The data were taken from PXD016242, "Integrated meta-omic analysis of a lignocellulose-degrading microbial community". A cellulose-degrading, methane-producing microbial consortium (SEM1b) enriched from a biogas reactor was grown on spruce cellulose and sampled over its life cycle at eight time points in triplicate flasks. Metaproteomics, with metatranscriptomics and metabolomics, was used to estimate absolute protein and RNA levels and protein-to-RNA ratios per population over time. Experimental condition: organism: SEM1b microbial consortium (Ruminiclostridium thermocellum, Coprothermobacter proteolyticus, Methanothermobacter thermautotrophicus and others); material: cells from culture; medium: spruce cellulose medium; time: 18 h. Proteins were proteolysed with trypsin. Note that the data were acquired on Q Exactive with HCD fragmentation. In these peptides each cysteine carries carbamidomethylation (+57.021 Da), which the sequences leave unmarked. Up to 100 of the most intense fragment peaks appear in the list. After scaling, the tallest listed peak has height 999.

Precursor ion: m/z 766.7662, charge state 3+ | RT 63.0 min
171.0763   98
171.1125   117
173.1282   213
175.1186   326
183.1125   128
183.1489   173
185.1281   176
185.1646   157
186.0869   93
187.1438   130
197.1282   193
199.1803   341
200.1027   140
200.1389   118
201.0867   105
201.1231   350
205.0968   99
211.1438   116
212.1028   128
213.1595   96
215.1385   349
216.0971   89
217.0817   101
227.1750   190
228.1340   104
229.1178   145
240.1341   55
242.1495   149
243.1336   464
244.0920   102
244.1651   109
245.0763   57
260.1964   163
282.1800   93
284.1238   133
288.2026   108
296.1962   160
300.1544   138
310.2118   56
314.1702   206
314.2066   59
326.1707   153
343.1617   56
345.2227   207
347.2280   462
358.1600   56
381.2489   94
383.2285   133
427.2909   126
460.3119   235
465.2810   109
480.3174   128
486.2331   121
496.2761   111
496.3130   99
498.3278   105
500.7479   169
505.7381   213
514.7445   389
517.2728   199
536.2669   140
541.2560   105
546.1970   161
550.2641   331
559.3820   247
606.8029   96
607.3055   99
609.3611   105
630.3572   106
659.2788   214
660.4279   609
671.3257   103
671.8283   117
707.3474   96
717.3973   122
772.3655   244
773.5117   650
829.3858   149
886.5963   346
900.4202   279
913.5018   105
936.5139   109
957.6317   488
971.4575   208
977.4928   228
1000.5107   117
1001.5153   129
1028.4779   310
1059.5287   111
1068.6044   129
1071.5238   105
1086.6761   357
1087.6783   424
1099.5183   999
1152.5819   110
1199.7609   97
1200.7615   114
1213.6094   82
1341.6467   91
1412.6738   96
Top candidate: SM(ox)TGH(ox)LLGAAGAIEAIITVLSIK, moderate, 70%
Precursor neutral mass: 2297.277 Da
Peak labels: b2-CH4SO (171.0763) | internal-LG (171.1125) | internal-TV-CO (173.1282) | internal-TV-H2O (183.1125) | internal-AI (185.1281) | internal-VL-CO (185.1646) | internal-IT-CO (187.1438) | internal-IT-H2O (197.1282) | internal-LL-CO (199.1803) | internal-GAA (200.1027) | internal-EA (201.0867) | internal-TV (201.1231) | internal-VL (213.1595) | internal-IT (215.1385) | internal-LL (227.1750) | internal-LGA (242.1495) | internal-IE (243.1336) | y2 (260.1964) | internal-ITV-H2O (296.1962) | internal-AIE (314.1702) | internal-ITV (314.2066) | y3 (347.2280) | internal-IITV (427.2909) | y4 (460.3119) | b10²⁺ (486.2331) | b11-H2O²⁺ (505.7381) | b11²⁺ (514.7445) | b12-H2O²⁺ (541.2560) | b5 (546.1970) | b12²⁺ (550.2641) | y5 (559.3820) | b13²⁺ (606.8029) | b13²⁺ iso1 (607.3055) | b6 (659.2788) | y6 (660.4279) | b14²⁺ (671.3257) | b14²⁺ iso1 (671.8283) | b7 (772.3655) | y7 (773.5117) | b8 (829.3858) | y8 (886.5963) | b9 (900.4202) | y9 (957.6317) | b10 (971.4575) | b11 (1028.4779) | a12 (1071.5238) | y10 (1086.6761) | y10 iso1 (1087.6783) | b12 (1099.5183) | y11 (1199.7609) | y11 iso1 (1200.7615) | b14 (1341.6467) | b15 (1412.6738)